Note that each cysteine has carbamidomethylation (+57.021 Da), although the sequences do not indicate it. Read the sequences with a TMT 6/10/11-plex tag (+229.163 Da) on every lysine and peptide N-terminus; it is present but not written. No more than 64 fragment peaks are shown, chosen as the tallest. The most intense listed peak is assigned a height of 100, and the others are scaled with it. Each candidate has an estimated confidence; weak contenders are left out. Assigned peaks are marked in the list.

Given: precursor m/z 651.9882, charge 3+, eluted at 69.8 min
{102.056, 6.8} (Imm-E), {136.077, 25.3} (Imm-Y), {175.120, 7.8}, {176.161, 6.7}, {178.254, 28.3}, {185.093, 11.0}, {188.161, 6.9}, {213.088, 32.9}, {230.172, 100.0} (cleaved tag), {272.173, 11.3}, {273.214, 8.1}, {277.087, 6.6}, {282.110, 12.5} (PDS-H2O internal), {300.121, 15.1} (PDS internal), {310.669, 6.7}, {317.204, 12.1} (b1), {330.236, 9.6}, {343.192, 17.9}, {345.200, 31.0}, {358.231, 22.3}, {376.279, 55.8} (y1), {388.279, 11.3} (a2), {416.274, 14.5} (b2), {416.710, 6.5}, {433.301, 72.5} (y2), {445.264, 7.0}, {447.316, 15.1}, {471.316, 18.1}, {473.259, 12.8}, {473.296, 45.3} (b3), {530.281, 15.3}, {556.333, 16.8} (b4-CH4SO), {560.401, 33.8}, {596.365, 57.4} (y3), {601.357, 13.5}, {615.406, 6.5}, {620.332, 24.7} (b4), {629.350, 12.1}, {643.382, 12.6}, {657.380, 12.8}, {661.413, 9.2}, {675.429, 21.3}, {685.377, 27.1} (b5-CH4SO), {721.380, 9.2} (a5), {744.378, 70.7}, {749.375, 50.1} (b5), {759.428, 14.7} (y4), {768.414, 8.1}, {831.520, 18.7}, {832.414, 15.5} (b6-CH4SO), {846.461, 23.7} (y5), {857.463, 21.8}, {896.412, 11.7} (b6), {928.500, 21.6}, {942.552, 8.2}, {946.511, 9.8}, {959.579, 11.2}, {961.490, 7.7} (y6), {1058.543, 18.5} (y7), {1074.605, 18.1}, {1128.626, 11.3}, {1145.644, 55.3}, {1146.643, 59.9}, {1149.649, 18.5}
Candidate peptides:
  SVGM(+15.99)EM(+15.99)PDSYYGK, probability 0.99
Chemical formula: C79[13C]8H134N16[15N]2O28S2
Calculated mass: 1952.9265 Da
Precursor error: +8.3 ppm
Intensity explained: 47%
Bond coverage: 12 of 12
Species: Desulfitobacterium hafniense
Precursor neutral mass: 1952.943 Da
Order not fixed by the main ion series: none
Likely also present: DQGVDLAK [z=2] - 447.316 -> y2, 473.259 -> b2, 530.281 -> b3, 560.401 -> y3, 629.350 -> b4, 675.429 -> y4, 744.378 -> b5, 831.520 -> y6, 857.463 -> b6, 928.500 -> b7, 959.579 -> y7

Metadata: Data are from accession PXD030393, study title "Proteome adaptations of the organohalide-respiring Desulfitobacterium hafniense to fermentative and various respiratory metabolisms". The sample analysed here came from Desulfitobacterium hafniense DCB-2. The sample: strain: DCB-2; material: cells; extract: OFF-Gel peptide fraction; fraction: 01. Proteins were digested with trypsin. Fragmentation: HCD; instrument: Orbitrap Fusion Lumos.